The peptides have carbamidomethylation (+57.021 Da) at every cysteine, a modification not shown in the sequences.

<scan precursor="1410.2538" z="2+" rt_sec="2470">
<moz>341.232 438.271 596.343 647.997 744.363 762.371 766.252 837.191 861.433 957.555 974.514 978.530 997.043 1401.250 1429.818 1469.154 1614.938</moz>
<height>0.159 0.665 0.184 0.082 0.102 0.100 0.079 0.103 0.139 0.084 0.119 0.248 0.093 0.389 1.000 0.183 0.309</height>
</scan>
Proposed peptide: EYGLIDAVIDDGKPGLIAPIGDGTPPPK with an M+1 precursor
Confidence: probable
Modifications: none; Monoisotopic mass: 2817.4800 Da; Cleavages seen: 8 of 27; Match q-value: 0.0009; Neutral mass: 2818.493 Da (M+1 peak); Order not fixed by the main ion series: E1-A7, G12-K13, P14-A18, P19-D22, G23-T24, P25-K28
Ion assignments: 438.27 (y(4)) | 596.34 (y(6)) | 978.53 (y(10)) | 1429.82 (y(15)) | 1614.94 (y(17)) | 762.37 (b(7)) | 861.43 (b(8)) | 974.51 (b(9)) | 744.36 (b(7)-H2O) | 1401.25 (precursor-NH3++)

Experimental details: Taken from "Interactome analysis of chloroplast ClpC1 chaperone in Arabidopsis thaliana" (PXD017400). The sample material stems from Arabidopsis thaliana. The sample: material: rosette leaf, StrepTactin affinity eluate. The digest was prepared with trypsin. Spectra from Q Exactive.